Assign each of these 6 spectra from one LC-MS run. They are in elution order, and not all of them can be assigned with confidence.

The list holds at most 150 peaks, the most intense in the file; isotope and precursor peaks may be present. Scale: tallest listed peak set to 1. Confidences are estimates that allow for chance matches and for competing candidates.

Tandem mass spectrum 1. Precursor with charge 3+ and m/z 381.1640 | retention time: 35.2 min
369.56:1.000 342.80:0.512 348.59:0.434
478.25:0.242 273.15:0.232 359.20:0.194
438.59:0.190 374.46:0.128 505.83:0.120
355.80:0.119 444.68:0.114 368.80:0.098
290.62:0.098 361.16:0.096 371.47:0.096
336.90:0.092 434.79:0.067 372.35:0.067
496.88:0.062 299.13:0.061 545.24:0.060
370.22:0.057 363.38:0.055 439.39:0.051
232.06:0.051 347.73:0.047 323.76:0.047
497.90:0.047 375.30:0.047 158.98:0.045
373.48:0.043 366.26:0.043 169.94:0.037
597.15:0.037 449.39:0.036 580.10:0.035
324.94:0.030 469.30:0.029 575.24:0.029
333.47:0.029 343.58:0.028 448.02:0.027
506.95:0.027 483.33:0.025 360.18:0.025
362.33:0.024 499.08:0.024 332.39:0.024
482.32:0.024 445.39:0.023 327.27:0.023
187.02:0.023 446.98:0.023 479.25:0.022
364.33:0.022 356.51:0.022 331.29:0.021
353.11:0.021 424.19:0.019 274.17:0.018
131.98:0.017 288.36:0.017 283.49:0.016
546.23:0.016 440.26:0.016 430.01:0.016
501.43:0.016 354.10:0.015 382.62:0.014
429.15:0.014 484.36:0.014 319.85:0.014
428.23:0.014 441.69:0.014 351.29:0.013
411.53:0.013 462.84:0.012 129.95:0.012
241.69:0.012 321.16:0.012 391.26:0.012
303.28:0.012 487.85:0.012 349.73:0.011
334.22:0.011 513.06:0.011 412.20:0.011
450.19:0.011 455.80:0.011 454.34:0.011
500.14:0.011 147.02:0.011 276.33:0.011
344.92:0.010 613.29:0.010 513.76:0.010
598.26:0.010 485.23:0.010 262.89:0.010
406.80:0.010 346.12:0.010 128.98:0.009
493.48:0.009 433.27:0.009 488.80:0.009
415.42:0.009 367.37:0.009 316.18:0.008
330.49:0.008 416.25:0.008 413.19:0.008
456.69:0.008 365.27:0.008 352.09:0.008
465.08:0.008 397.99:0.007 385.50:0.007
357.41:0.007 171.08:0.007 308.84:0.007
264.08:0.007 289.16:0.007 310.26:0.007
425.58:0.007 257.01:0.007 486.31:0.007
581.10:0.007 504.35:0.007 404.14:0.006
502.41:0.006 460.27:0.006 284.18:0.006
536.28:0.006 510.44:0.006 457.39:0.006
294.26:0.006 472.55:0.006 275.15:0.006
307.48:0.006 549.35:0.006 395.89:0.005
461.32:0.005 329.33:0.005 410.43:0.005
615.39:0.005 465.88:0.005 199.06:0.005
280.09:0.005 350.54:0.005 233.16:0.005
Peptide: WSRS[Phospho]PSEGR
Est. probability: 0.85
Competing matches: WS[Phospho]RSPSEGR (0.15)
The peaks do not settle the modification site.
Fragment matches under the best match: y2 (232.06), y5++ (273.15), parent-H3PO4+++ (348.59), y3 (361.16), y3 iso1 (362.33), y8++ (478.25), y5 (545.24), y5 iso1 (546.23), b4 (597.15), b4 iso1 (598.26)

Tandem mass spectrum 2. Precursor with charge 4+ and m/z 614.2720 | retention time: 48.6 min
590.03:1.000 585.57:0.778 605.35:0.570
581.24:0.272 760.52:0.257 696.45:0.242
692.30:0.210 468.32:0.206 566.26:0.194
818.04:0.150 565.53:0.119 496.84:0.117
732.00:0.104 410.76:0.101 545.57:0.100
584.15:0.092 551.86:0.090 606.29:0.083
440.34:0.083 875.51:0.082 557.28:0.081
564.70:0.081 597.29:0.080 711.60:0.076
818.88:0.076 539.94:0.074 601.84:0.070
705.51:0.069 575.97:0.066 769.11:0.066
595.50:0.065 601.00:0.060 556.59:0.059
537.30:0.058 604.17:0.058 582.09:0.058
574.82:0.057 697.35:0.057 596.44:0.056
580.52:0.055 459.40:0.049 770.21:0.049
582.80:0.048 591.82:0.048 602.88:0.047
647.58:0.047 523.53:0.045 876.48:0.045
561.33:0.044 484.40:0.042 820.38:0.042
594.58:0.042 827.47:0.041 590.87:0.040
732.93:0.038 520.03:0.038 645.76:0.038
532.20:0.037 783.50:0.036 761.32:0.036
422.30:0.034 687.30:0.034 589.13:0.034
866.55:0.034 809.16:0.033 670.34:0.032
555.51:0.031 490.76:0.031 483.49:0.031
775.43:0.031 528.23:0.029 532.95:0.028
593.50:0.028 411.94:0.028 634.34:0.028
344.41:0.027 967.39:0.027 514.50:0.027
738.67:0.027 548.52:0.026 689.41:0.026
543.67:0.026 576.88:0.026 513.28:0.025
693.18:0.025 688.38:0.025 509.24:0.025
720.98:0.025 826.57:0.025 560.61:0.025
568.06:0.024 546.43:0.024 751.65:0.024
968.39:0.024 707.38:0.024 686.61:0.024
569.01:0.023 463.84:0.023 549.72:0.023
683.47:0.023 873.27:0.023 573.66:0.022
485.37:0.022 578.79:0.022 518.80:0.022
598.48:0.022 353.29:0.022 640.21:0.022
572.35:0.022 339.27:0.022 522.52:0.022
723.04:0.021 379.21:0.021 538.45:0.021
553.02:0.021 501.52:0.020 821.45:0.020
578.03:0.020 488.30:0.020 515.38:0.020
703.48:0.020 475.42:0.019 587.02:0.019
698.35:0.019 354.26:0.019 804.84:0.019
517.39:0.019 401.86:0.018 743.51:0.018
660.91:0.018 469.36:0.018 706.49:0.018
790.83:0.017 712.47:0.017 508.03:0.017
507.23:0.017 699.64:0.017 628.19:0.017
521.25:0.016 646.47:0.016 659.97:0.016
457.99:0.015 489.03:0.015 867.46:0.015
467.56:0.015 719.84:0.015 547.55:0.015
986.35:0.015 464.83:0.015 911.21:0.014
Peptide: LQHTGPADDGATRS[Phospho]PSIDS[Phospho]IQK
Est. probability: 0.60
Competing matches: LQHTGPADDGATRS[Phospho]PS[Phospho]IDSIQK (0.25); LQHTGPADDGATRSPS[Phospho]IDS[Phospho]IQK (0.05)
The peaks do not settle the modification site.
Fragment matches under the best match: b3 (379.21), b8++ (410.76), b9++ (468.32), b10++ or b14+++ (496.84), y5-H3PO4 (572.35), y15+++ (584.15), parent-H3PO4++++ (590.03), y5 (670.34), y11++ (696.45), y12++ (732.00), y13++ (760.52), y14++ (818.04), b8 (820.38), b8 iso1 (821.45), y15++ (875.51)

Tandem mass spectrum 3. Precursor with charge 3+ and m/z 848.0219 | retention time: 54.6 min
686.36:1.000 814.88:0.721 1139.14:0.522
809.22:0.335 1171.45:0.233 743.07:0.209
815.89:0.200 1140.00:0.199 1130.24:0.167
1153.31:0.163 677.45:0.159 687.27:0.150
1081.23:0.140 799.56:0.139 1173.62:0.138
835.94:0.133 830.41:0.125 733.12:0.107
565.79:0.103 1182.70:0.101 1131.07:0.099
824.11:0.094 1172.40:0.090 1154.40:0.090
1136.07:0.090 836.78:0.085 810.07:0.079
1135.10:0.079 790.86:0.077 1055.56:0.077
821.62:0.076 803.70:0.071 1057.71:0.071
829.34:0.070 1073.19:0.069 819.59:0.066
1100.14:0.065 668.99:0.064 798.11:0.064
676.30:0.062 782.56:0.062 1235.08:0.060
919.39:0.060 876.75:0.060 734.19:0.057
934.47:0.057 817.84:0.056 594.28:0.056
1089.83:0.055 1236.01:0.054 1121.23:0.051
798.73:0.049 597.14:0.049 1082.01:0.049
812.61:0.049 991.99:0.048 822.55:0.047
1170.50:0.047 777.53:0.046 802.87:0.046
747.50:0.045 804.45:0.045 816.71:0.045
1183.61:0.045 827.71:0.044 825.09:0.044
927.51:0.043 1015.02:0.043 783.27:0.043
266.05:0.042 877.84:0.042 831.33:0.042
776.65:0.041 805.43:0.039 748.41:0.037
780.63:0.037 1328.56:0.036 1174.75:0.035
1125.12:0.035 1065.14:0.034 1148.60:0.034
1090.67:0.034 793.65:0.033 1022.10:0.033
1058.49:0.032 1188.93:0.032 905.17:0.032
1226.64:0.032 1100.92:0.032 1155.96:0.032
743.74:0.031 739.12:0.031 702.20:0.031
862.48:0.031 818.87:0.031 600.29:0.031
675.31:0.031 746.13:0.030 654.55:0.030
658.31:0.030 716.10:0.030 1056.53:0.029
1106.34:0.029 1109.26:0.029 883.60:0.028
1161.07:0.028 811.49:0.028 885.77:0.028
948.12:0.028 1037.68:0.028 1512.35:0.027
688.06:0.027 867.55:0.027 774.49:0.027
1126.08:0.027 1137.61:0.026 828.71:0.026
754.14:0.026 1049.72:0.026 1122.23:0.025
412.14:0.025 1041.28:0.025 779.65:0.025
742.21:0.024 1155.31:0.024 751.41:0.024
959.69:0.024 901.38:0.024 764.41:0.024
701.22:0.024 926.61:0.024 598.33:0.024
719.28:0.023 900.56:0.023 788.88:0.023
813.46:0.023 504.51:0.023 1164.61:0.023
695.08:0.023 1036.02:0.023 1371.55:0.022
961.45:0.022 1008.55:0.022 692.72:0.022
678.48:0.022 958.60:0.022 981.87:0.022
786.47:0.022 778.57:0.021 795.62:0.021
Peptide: TLS[Phospho]QSSESGTLPSGPPGHTM[Oxidation]EVSC[Carbamidomethyl]
Est. probability: 0.30
Competing matches: T[Phospho]LSQSSESGTLPSGPPGHTM[Oxidation]EVSC[Carbamidomethyl] (0.25); TLSQS[Phospho]SESGTLPSGPPGHTM[Oxidation]EVSC[Carbamidomethyl] (0.20); TLSQSSES[Phospho]GTLPSGPPGHTM[Oxidation]EVSC[Carbamidomethyl] (0.15)
The peaks do not settle the modification site.
Fragment matches under the best match: y2 (266.05), y10++ (565.79), b5 (597.14), b5 iso1 (598.33), y13-H2O++ (677.45), y13++ (686.36), y6 (742.21), y14++ (743.07), parent-H3PO4+++ (814.88), y21++ (1081.23), b22-H2O++ or y10 (1130.24), b22++ (1139.14), b11 (1171.45), b11 iso1 (1172.40), b23-H2O++ (1173.62), b23++ (1182.70), y13 (1371.55)

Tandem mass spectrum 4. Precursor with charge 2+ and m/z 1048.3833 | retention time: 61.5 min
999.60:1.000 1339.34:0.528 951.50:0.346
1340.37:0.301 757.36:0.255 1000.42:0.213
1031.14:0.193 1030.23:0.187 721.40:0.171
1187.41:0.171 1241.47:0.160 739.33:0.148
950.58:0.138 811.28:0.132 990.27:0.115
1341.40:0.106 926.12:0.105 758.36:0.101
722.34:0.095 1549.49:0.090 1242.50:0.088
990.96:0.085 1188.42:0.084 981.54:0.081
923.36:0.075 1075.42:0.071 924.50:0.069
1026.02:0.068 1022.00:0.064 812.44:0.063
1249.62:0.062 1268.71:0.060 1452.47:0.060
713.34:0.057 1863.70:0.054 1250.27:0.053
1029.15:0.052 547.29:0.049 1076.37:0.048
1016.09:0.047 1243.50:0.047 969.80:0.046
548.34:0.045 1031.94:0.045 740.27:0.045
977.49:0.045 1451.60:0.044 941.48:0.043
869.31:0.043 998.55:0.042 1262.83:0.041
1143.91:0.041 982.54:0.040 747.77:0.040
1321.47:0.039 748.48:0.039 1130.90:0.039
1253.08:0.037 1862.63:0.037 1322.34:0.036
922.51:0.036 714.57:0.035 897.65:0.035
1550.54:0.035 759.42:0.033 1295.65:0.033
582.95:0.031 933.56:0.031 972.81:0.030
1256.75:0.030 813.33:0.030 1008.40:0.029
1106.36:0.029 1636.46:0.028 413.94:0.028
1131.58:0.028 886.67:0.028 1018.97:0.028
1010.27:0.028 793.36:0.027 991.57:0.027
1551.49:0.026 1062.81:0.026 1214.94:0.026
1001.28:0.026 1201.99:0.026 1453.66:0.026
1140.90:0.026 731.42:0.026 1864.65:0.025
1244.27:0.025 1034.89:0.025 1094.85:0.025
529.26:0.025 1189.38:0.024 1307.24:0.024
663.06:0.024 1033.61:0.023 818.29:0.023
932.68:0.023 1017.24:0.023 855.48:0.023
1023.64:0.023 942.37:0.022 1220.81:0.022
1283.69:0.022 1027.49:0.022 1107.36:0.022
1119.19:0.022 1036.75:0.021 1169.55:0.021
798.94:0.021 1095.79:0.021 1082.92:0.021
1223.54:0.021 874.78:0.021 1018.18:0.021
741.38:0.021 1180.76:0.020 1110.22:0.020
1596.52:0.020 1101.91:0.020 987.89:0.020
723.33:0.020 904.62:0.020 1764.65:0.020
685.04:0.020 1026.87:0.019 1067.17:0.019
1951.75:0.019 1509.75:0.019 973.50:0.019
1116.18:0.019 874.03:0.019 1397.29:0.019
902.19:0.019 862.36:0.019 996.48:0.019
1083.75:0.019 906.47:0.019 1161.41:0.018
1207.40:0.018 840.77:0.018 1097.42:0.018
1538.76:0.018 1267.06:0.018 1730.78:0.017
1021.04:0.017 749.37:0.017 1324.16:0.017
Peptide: no confident match

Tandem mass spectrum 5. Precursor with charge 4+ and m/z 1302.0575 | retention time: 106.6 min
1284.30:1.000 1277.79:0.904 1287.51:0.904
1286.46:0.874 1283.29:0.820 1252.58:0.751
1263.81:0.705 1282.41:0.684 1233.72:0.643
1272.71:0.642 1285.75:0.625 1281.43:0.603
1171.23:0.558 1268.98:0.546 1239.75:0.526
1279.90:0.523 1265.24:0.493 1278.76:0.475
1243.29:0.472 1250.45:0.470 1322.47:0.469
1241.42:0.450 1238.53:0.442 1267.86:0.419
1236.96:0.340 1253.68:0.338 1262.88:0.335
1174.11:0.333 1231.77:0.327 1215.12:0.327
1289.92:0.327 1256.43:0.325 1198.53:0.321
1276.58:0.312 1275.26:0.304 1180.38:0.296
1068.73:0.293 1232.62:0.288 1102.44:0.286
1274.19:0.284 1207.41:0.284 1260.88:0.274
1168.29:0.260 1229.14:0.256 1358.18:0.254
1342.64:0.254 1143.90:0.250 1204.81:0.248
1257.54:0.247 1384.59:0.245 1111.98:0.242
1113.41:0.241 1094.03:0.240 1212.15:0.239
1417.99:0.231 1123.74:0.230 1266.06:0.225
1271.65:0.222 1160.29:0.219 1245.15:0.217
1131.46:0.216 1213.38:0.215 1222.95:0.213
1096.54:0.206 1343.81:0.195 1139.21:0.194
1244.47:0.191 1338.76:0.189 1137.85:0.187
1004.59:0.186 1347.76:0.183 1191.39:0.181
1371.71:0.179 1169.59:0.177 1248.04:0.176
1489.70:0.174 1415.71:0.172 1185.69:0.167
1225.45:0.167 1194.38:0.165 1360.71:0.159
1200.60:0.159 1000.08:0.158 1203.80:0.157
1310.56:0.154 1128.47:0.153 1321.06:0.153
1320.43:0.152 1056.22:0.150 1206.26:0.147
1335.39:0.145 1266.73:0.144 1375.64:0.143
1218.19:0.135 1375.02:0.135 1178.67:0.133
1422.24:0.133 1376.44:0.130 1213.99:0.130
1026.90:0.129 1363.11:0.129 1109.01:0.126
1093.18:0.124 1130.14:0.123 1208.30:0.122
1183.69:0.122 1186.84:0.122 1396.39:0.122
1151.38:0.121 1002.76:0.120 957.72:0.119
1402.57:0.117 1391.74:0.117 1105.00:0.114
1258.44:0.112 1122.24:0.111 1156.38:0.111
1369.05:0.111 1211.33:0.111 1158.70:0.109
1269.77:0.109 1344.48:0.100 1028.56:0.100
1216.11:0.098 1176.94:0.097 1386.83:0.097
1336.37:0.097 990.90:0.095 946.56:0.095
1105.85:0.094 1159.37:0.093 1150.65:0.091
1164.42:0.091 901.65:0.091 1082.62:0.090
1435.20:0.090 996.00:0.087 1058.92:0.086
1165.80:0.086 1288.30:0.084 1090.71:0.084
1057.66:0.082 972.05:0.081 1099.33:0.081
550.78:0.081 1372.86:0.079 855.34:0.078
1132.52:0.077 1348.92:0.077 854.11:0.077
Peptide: unknown

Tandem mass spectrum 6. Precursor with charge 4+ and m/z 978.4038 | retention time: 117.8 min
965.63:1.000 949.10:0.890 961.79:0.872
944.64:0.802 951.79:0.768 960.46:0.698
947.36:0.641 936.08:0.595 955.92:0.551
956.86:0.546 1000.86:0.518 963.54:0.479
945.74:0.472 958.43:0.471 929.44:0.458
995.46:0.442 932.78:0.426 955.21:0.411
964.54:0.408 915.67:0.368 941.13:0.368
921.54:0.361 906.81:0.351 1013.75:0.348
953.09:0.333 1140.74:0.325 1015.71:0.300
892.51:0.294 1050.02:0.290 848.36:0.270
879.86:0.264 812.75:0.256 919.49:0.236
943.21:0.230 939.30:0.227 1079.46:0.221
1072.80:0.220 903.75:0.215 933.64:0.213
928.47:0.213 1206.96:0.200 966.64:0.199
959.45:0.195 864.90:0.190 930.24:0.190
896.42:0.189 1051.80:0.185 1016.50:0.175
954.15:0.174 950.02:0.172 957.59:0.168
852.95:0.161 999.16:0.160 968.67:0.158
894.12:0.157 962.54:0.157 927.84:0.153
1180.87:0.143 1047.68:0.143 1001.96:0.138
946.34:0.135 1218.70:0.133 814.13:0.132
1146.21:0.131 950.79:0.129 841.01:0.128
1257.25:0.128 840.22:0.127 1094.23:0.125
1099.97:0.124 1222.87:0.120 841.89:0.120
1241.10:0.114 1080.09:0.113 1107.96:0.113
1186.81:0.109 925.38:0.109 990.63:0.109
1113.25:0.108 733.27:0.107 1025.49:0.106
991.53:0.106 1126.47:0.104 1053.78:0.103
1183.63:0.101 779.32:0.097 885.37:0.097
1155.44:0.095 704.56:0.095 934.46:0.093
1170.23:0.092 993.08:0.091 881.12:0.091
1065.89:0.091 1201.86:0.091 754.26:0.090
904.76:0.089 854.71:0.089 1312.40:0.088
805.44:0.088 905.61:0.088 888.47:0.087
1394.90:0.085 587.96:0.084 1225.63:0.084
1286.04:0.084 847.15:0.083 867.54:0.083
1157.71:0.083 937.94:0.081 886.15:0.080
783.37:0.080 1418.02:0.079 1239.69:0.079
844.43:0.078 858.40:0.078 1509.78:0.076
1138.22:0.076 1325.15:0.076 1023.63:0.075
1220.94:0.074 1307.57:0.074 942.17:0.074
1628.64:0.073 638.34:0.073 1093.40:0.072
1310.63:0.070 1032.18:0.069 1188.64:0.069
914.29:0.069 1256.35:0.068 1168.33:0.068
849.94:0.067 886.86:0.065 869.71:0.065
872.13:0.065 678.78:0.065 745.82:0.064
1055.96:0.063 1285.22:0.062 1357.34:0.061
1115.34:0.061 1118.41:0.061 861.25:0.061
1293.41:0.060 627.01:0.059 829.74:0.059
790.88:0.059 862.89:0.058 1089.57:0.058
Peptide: unassigned

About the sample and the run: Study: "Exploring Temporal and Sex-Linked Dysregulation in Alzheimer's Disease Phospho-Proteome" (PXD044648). In terms of species, the sample is from Mus musculus. Recorded for this sample: material: hippocampus; time: 9 months of age; extract: TiO2-enriched phosphopeptides. The sample was digested using trypsin. Peptides were fragmented with CID and the spectra were recorded on LTQ Orbitrap Elite. The fragment scans are low resolution (about ±0.5 m/z).